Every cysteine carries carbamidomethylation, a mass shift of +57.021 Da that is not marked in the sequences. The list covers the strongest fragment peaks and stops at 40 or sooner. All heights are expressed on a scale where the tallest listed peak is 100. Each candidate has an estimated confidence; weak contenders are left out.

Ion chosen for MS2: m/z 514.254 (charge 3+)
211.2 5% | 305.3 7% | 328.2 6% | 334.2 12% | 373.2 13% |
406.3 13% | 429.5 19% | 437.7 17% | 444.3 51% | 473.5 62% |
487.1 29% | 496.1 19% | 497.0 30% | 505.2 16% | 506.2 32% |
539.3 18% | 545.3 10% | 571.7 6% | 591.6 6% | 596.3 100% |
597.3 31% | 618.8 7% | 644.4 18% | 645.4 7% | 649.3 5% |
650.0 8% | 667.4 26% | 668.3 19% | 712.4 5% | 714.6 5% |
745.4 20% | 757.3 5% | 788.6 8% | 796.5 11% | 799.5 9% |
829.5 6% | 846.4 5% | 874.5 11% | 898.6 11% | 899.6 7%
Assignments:
305.3,y3
334.2,y7++
373.2,b7++
437.7,b8++
473.5,b9++
539.3,y5
545.3,b5 or b11++
596.3,y6
597.3,y6 isotope
618.8,b12++
644.4,b6
645.4,b6 isotope
649.3,y7-H2O
667.4,y7
745.4,b7
796.5,y8
874.5,b8
Interpretation: AKDTEVTEAGSFSAK 99%
Modifications: none
Elemental formula: C65H105N17O26
Monoisotopic mass: 1539.7417 Da
Matched intensity: 54%
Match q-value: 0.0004
From protein: Putative aquaporin PIP2-5 (D5086_0000011660, A0A4U5R6P8)
Stretches of unproven order: A1-V6, S11-F12, S13-K15

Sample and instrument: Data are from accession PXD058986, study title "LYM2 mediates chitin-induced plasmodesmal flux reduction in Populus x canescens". organism=Populus tremula x Populus alba. Sample details: strain: INRA 717-1B4; material: leaf; extract: chitin bead affinity pull-down, SDS-PAGE gel slice in-gel tryptic digest. The peptides result from digestion with trypsin. MS used: LTQ Orbitrap Velos. Expect fragment mass errors of up to 0.5 m/z.